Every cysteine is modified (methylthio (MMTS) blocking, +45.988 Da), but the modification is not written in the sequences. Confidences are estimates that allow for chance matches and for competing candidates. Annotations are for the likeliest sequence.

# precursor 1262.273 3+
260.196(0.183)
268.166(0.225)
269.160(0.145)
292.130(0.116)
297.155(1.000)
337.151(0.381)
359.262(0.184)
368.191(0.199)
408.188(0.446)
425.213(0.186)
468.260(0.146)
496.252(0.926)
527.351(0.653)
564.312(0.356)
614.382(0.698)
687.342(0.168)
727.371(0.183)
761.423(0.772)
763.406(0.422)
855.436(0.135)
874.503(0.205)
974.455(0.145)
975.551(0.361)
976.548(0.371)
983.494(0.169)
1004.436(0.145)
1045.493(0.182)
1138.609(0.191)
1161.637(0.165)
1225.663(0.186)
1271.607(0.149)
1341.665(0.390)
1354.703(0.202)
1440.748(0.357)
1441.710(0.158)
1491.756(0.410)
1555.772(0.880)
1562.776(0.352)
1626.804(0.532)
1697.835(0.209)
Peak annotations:
y2 +LK	260.196
y3 +V	359.262
y5 +PA	527.351
y6 +S	614.382
y7 +M[Oxidation]	761.423
y8 +I	874.503
y9 +T	975.551
y10 +Y	1138.609
y11 +S	1225.663
y12 +Q[Deamidated]	1354.703
y13 +S	1441.710
y14 +N	1555.772
y15 +A	1626.804
y16 +A	1697.835
b3 +AQP	297.155
b5 +GA	425.213
b6 +A	496.252
b9 +PGI	763.406
y14-CH4SO	1491.756
y19-H2O^2+	983.494
b4-NH3	337.151
b5-NH3	408.188
a3	269.160
PGI internal	268.166
YQ internal	292.130
PGIYQQ internal	687.342
y9 isotope	976.548
Top candidate: AQPGAAPGIYQQSAEASSSQGTAANSQ[Deamidated]SYTIM[Oxidation]SPAVLK, toss-up; alternatively AQPGAAPGIYQQSAEASSSQGTAAN[Deamidated]SQSYTIM[Oxidation]SPAVLK, long shot
Too few site-determining ions to place the modification firmly.
From protein: RNA-binding protein 10 (RBM10, P98175)
Location: 499-536
Precursor neutral mass: 3783.797 Da

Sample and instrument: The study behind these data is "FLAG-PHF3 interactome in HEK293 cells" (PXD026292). The sample is from Homo sapiens. The study identifies PHF3 as a reader of the phosphorylated RNA polymerase II C-terminal domain and a regulator of transcription and mRNA stability. This dataset maps the PHF3 interactome: FLAG-tagged PHF3 was transiently expressed in HEK293T cells and immunoprecipitated with anti-FLAG beads, with empty-vector immunoprecipitations as controls, across several independent experiments. Recorded for this sample: strain: HEK293T; material: cells (anti-FLAG immunoprecipitate); treatment: empty vector control; time: 48 h after transfection; extract: glycine eluate, trypsin digest. Protease: trypsin. The measurements used Q Exactive as the mass spectrometer and HCD for fragmentation.